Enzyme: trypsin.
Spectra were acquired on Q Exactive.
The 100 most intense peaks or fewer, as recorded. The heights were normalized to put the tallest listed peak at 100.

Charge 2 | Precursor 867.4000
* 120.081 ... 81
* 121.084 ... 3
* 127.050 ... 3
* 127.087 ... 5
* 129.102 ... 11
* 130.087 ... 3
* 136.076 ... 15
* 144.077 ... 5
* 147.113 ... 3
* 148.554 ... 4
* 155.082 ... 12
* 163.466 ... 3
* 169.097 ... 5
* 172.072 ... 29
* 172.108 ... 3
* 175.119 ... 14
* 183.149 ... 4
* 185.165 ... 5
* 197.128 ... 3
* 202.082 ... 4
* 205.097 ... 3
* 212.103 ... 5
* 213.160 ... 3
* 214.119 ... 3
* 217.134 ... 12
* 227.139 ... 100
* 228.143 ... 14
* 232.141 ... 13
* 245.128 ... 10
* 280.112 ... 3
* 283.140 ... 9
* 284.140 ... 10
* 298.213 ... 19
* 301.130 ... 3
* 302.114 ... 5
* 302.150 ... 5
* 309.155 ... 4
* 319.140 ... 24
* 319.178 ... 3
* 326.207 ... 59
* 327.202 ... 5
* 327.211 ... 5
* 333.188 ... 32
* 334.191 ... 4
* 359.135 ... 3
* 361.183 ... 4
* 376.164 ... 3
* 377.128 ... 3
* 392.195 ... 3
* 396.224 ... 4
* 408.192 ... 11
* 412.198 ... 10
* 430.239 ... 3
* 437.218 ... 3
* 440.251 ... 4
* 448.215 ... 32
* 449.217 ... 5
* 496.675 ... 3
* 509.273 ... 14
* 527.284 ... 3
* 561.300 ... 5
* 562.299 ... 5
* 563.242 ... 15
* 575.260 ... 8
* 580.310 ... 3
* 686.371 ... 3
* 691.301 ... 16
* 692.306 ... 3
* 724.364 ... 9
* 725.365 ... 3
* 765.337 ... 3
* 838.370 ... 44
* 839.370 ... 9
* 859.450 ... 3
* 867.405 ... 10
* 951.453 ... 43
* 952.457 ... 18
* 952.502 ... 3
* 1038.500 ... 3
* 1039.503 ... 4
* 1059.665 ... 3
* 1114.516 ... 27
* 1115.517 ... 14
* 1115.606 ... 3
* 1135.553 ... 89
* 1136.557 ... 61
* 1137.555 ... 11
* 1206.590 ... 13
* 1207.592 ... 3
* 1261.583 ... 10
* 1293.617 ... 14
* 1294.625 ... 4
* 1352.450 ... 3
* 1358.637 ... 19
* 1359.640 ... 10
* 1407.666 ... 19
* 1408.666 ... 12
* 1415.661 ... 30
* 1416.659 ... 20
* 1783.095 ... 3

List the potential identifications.
NGFGPFYLFQDSEGR
Match confidence: almost certain
Lower-ranked matches: -

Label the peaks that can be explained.
175.12 [y1 +R], 232.14 [y2 +G], 361.18 [y3 +E], 448.22 [y4 +S], 563.24 [y5 +D], 691.30 [y6 +Q], 838.37 [y7 +F], 951.45 [y8 +L], 1114.52 [y9 +Y], 1261.58 [y10 +F], 1358.64 [y11 +P], 1415.66 [y12 +G], 172.07 [b2 +NG], 319.14 [b3 +F], 376.16 [b4 +G], 301.13 [b3-H2O], 302.11 [b3-NH3], 359.14 [b4-NH3], 765.34 [b7-H2O], 144.08 [a2], 867.41 [prec++], 127.09 [GP-CO internal], 155.08 [GP internal], 205.10 [GF internal], 217.13 [PF-CO internal], 245.13 [PF internal], 302.15 [FGP internal], 408.19 [PFY internal], 449.22 [FGPF internal], 120.08 [imm. F], 136.08 [imm. Y], 121.08 [imm. F isotope], 692.31 [y6 isotope], 839.37 [y7 isotope], 952.46 [y8 isotope], 1115.52 [y9 isotope], 1359.64 [y11 isotope], 1416.66 [y12 isotope]

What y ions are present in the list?
y1, y2, y3, y4, y5, y6, y7, y8, y9, y10, y11 and y12.